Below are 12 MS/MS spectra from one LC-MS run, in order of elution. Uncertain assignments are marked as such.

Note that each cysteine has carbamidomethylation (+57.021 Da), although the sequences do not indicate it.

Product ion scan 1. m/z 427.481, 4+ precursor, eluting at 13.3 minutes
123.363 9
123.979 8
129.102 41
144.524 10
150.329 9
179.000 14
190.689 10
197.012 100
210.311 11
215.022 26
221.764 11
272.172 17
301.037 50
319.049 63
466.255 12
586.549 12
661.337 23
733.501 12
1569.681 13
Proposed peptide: unidentified

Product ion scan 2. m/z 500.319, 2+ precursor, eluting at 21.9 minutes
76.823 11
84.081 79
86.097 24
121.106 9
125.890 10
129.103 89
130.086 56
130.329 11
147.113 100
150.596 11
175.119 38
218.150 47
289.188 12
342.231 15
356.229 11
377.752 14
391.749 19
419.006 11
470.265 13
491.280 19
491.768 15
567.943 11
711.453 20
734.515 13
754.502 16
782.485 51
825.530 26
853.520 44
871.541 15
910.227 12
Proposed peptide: KLREAIAAK
Match probability: 0.75
Assigned peaks: 84.081 is imm. K-NH3, 86.097 is imm. L/I, 129.103 is y1-H2O, 130.086 is y1-NH3, 147.113 is y1, 218.150 is y2, 289.188 is y3, 356.229 is b6²⁺, 391.749 is b7²⁺, 711.453 is b6, 782.485 is b7, 825.530 is a8, 853.520 is b8, 871.541 is y8

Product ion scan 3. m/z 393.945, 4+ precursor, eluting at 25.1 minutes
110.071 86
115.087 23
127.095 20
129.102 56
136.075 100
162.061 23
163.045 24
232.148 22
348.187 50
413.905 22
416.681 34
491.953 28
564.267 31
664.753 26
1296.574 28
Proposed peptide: YKHAAAVMHSESGGK
Match probability: 0.60
Assigned peaks: 110.071 is imm. H, 129.102 is y1-H2O, 136.075 is imm. Y, 348.187 is y4, 416.681 is y8²⁺, 564.267 is y6

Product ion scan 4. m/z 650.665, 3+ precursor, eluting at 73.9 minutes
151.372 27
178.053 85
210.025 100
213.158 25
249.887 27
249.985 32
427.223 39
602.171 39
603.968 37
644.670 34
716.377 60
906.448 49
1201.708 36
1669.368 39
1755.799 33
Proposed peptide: unassigned

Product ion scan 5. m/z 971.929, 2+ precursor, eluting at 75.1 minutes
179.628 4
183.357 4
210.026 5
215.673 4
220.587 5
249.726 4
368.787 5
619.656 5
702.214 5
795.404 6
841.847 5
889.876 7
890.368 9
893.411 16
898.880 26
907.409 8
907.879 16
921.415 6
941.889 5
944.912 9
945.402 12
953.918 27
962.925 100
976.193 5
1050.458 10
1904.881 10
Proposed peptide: unidentified

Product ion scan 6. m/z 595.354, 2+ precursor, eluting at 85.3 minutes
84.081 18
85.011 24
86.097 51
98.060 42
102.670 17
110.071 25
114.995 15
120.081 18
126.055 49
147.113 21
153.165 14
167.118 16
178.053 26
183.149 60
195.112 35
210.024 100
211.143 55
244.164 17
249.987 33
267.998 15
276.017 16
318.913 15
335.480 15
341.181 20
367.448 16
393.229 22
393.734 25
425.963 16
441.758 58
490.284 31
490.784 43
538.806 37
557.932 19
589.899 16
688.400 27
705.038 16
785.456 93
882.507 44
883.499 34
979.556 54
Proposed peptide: IPPPPPPVFTK
Match probability: 0.90
Mods: none
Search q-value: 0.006
Assigned peaks: 84.081 is imm. K-NH3, 86.097 is imm. L/I, 120.081 is imm. F, 147.113 is y1, 167.118 is int PP-CO, 183.149 is a2, 195.112 is int PP, 211.143 is b2, 393.229 is y7²⁺, 441.758 is y8²⁺, 490.284 is y9²⁺, 538.806 is y10²⁺, 688.400 is y6, 785.456 is y7, 882.507 is y8, 979.556 is y9

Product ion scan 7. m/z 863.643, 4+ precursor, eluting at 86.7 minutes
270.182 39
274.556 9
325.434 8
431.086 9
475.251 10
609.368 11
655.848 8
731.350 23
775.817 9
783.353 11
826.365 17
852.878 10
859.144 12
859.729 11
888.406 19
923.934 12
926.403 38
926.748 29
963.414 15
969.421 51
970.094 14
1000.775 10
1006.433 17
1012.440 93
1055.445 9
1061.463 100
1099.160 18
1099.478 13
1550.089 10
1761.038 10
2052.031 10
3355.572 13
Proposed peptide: GVLFEENSVEDDRDAAAGDTQRQETQDEQAK
Match probability: 0.90
Mods: none
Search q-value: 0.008
Assigned peaks: 270.182 is b3, 475.251 is y4, 731.350 is y12²⁺, 783.353 is y21³⁺, 826.365 is y22³⁺, 859.144 is prec-H2O⁴⁺, 888.406 is y16²⁺, 923.934 is y17²⁺, 926.403 is y25³⁺, 969.421 is y26³⁺, 1012.440 is y27³⁺, 1061.463 is y28³⁺, 1099.160 is y29³⁺

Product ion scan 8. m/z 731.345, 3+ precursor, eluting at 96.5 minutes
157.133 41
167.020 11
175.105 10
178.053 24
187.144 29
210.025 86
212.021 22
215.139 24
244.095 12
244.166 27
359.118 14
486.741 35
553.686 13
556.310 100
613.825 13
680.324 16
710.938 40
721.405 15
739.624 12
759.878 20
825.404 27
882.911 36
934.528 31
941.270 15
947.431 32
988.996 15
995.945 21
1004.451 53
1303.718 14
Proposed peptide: AINEDMYEDPFRTVHQAR
Match probability: 0.90
Mods: none
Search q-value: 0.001
Assigned peaks: 157.133 is a2, 244.095 is int NE, 359.118 is int NED, 556.310 is y9²⁺, 613.825 is y10²⁺, 759.878 is y12²⁺, 825.404 is y13²⁺, 882.911 is y14²⁺, 947.431 is y15²⁺, 995.945 is y16-NH3²⁺, 1004.451 is y16²⁺

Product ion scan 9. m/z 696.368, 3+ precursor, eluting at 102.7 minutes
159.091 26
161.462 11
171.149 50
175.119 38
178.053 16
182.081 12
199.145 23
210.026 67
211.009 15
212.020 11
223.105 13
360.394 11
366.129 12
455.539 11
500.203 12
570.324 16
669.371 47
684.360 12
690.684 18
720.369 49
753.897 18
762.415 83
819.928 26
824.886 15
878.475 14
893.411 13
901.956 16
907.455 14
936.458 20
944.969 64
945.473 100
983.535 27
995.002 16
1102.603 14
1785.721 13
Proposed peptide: VVSYDWPTPHFDALKRR
Match probability: 0.90
Mods: none
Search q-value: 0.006
Assigned peaks: 159.091 is imm. W, 171.149 is a2, 175.119 is y1, 199.145 is b2, 366.129 is int SYD, 570.324 is y9²⁺, 669.371 is y11²⁺, 690.684 is prec-NH3³⁺, 753.897 is y12-NH3²⁺, 762.415 is y12²⁺, 819.928 is y13²⁺, 936.458 is y15-NH3²⁺, 944.969 is y15²⁺, 945.473 is y15²⁺+i

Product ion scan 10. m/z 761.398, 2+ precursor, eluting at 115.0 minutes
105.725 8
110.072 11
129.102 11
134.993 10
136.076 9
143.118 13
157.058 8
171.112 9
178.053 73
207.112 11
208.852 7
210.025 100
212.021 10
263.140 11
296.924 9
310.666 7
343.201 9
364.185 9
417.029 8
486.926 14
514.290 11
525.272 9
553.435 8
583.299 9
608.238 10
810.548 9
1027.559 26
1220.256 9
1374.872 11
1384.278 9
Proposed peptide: VYTMPSALFSHIR
Match probability: 0.60
Assigned peaks: 110.072 is imm. H, 136.076 is imm. Y, 263.140 is b2, 364.185 is b3, 514.290 is y9²⁺, 1027.559 is y9

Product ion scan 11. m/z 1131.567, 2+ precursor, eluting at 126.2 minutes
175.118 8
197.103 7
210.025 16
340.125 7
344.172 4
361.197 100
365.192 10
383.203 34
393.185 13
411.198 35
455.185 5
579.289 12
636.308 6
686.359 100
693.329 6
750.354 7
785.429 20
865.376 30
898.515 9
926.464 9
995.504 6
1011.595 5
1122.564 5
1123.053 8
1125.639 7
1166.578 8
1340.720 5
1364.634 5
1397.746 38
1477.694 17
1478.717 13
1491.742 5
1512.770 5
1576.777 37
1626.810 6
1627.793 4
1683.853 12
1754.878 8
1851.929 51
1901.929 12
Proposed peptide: unassigned

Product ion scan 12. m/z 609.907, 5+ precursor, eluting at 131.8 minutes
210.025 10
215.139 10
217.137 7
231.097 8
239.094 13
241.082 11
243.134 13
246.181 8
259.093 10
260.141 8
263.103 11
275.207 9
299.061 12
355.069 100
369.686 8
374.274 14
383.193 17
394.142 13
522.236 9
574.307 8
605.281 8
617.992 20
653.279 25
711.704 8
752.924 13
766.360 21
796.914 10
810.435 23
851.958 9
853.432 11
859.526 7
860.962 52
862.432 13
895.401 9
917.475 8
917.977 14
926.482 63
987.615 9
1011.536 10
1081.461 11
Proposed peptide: no peptide assigned

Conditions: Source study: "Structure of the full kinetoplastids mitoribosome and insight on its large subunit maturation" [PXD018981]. Organisms in this study: Leishmania tarentolae and Trypanosoma cruzi cruzi. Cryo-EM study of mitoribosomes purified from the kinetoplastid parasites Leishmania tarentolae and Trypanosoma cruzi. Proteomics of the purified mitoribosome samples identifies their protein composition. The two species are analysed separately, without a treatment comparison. Digested with trypsin. Data acquired on Q Exactive.